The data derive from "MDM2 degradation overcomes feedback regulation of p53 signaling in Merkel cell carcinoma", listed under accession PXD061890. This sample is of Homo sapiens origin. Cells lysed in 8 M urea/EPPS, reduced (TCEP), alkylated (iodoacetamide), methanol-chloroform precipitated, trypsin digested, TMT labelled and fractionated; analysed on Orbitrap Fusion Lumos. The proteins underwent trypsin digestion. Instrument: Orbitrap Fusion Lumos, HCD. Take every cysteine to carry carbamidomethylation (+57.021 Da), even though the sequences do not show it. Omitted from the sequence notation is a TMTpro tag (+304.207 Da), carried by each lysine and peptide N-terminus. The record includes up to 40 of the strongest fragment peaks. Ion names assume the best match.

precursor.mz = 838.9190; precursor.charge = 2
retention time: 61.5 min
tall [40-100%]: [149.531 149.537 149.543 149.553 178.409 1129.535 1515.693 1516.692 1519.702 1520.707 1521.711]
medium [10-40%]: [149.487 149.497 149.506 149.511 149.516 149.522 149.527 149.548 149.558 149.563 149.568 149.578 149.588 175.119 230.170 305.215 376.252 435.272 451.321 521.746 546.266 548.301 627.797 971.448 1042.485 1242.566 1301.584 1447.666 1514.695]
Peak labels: 175.12 y1 | 435.27 y3 | 1129.54 y9 | 1301.58 y11 | 376.25 b1 | 548.30 b3 | 971.45 b6 | 1042.49 b7 | 1242.57 b9 | 305.22 intact tag
Likeliest peptide: AGDYEMAAELFR (99%)
Mods: only the fixed ones | Formula: C68[13C]7H114N16[15N]2O23S | Precursor mass error: +2.0 ppm | Backbone bonds with an ion: 6 of 11 | Source protein: LON peptidase N-terminal domain and RING finger protein 2 (LONRF2, Q1L5Z9) | Neutral mass: 1675.823 Da | Residues the ladder does not order: G2-D3, Y4-M6, A8-E9, L10-F11